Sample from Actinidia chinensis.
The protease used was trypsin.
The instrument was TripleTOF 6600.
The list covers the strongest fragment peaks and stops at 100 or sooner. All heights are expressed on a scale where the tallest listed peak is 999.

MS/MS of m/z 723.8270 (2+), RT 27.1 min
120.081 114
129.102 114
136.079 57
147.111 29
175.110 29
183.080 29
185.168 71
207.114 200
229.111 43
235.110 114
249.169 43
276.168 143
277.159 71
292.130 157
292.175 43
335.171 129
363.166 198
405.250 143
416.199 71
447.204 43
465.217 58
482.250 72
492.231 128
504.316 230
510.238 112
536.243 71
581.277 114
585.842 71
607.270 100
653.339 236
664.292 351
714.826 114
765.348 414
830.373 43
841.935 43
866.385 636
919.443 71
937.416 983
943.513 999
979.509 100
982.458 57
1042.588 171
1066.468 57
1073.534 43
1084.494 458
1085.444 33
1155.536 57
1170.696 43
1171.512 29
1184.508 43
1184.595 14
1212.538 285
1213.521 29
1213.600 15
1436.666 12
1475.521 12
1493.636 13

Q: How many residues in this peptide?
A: Peptide length = 14 residues.

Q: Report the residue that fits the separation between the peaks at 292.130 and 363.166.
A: The residue mass of alanine (A) is 71.037, which matches the gap of 71.036.

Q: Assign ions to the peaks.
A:
- y2+, 276.168
- y5+, 607.270
- y6+, 664.292
- y7+, 765.348
- y8+, 866.385
- y9+, 937.416
- y10+, 1084.494
- y11+, 1155.536
- y12+, 1212.538
- b2+, 235.110
- b3+, 292.130
- b4+, 363.166
- b5+, 510.238
- b6+, 581.277
- b12+, 1171.512
- y10-H2O+, 1066.468
- b5-H2O+, 492.231
- a2+, 207.114
- a4+, 335.171
- p-H2O++, 714.826
- immonium F, 120.081

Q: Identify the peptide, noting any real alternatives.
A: SFGAFATTGDTDTR (almost certain, 99%)

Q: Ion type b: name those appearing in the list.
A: b2, b3, b4, b5, b6 and b12.

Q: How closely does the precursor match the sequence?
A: That is an error of -2.0 ppm, since the calculated m/z is 723.8284.